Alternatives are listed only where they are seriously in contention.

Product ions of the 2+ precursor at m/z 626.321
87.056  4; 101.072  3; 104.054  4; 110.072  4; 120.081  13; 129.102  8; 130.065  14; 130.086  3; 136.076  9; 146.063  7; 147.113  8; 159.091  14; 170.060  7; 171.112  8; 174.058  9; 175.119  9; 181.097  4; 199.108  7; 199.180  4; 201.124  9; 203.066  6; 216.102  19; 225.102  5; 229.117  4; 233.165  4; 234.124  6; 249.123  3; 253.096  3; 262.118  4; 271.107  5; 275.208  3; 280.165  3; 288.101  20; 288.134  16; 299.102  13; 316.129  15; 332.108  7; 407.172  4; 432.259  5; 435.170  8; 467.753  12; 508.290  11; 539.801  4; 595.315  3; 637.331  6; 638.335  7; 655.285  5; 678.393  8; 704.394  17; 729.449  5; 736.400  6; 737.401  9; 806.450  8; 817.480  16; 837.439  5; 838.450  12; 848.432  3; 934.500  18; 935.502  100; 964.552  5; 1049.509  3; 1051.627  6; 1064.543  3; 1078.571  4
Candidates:
* (+42.01)-MNFISDQVKK: 0.99
Neutral mass: 1250.627 Da
What each peak is: 288.101: b2, 704.394: y6, 817.480: y7, 120.081: imm F, 174.058: b1, 129.102: y1-H2O, 435.170: b3, 147.113: y1, 146.063: a1, 964.552: y8, 87.056: imm N, 407.172: a3, 539.801: y9++, 104.054: imm M, 101.072: imm Q, 130.086: y1-NH3, 275.208: y2

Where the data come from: Sample source (organism): Arabidopsis thaliana. Sample conditions: strain: Col-0; material: root; treatment: biotin 150 µM, 1 h; extract: streptavidin pull-down of biotinylated proteins. Peptides were produced with trypsin as the protease. Tandem mass spectra were obtained on Q Exactive HF. The software merged each recognised isotope cluster into one peak at charge 1.